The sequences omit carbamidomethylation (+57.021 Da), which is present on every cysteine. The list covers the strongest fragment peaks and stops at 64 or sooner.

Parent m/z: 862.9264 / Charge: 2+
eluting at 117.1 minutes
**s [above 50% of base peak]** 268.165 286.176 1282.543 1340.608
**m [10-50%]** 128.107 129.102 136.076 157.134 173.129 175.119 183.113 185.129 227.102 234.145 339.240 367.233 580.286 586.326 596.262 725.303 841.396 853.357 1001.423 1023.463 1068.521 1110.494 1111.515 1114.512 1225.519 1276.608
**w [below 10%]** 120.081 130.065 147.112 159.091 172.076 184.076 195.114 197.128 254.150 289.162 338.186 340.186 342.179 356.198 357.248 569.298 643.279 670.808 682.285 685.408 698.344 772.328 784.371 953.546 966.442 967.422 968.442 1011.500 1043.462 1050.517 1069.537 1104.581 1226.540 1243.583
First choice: ALTVPELTQQ[Deamidated]M[Oxidation]FDSK (90%); ALTVPELTQ[Deamidated]QM[Oxidation]FDSK (10%)
PTMs: deamidation on Q10 and oxidation on M11; Chemical formula: C75H121N17O27S; Calculated monoisotopic mass: 1723.8339 Da; Error: +2.5 ppm; Matched intensity: 45%; Measured neutral mass: 1723.838 Da
Peak annotations under the best match: 120.08 F immonium, 129.10 y1-H2O, 147.11 y1, 157.13 a2, 185.13 b2, 234.15 y2, 268.17 b3-H2O, 286.18 b3, 340.19 internal PEL, 367.23 b4-H2O, 569.30 internal PELTQ, 643.28 y5, 670.81 y11++, 772.33 y6, 953.55 b9, 1001.42 y8, 1050.52 y9-CH4SO, 1114.51 y9, 1225.52 y10-H2O, 1226.54 y10-NH3, 1276.61 y11-CH4SO, 1340.61 y11

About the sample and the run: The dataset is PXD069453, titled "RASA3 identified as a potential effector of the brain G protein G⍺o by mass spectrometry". Biological source: Mus musculus. Conditions of this sample: material: whole brain lysate immunoprecipitate; treatment: anti-Gαo IP, GDP; dose: 100 µM nucleotide; extract: gel plug in-gel tryptic digest. Digestion enzyme: trypsin. Measured on Q Exactive Plus (HCD).